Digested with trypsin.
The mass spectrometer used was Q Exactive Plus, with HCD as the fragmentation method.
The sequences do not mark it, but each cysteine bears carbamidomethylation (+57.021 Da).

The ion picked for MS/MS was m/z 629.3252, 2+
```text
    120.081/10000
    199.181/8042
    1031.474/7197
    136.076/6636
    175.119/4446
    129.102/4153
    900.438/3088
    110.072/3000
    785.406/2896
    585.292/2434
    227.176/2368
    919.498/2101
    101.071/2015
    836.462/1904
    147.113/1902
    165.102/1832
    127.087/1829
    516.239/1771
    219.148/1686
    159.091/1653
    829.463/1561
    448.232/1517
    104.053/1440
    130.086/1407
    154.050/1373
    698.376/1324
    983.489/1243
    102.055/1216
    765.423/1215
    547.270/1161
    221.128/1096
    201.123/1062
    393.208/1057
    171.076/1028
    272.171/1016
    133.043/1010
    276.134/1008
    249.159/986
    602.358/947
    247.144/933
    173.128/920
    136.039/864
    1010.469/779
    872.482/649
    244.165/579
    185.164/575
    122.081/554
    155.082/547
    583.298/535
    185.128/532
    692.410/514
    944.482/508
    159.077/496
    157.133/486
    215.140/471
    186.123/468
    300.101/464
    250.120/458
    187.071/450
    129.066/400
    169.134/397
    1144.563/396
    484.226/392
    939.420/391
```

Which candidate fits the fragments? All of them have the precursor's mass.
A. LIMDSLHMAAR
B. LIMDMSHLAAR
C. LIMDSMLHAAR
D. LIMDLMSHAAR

A
Looking at matched b and y ions, we get 11 for A, 8 for B, 9 for C and 8 for D.

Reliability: 0.99
Peak labels: a2 199.181, y9 1031.474, y1 175.119, y8 900.438, immonium H 110.072, y7 785.406, y5 585.292, b2 227.176, y9++ 516.239, y4 448.232, immonium M 104.053, y6 698.376, y7++ 393.208, y10 1144.563